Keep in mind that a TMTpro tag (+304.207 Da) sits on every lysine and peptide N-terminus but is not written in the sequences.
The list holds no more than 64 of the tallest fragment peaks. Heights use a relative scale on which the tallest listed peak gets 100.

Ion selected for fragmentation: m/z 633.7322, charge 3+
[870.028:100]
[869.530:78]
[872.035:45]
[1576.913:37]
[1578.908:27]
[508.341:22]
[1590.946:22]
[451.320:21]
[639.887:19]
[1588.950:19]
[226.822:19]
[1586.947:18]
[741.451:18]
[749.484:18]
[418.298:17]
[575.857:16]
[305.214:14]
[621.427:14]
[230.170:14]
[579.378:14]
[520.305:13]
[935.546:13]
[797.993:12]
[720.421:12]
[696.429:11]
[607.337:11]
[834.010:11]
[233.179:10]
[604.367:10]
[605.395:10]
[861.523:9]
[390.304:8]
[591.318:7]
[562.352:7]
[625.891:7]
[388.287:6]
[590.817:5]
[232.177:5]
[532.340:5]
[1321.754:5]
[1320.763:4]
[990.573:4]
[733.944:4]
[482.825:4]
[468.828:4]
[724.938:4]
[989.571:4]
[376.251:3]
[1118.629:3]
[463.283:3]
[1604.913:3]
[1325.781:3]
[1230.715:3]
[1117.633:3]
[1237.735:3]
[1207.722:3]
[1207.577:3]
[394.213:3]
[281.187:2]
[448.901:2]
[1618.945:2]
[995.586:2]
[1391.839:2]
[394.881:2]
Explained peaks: 451.320 = y1 +K; 508.341 = y2 +G; 621.427 = y3 +L; 749.484 = y5 +GA; 935.546 = y7 +GE; 741.451 = y9²⁺ +NK; 418.298 = b1 +I; 532.340 = b2 +N; 482.825 = b3²⁺ +K; 575.857 = b5²⁺ +GE; 1207.722 = b6 +G; 604.367 = b6²⁺; 639.887 = b7²⁺ +A; 1391.839 = b8 +L; 696.429 = b8²⁺; 724.938 = b9²⁺ +G; 390.304 = a1; 305.214 = cleaved tag
Match: INKGEGALGK [0.75] / INKGEGAIGK [0.20]
Leucine and isoleucine cannot be told apart here.
Neutral mass: 1898.175 Da

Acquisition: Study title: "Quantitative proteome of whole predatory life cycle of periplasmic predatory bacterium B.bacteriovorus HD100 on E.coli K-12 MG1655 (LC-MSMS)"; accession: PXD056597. The sample was obtained from Bdellovibrio bacteriovorus HD100. Experimental condition: strain: HD100 and K-12 MG1655; material: cell pellet; genotype: wild type; medium: Ca/HEPES buffer. The peptides come from proteins digested with trypsin. Acquired on Orbitrap Fusion Lumos.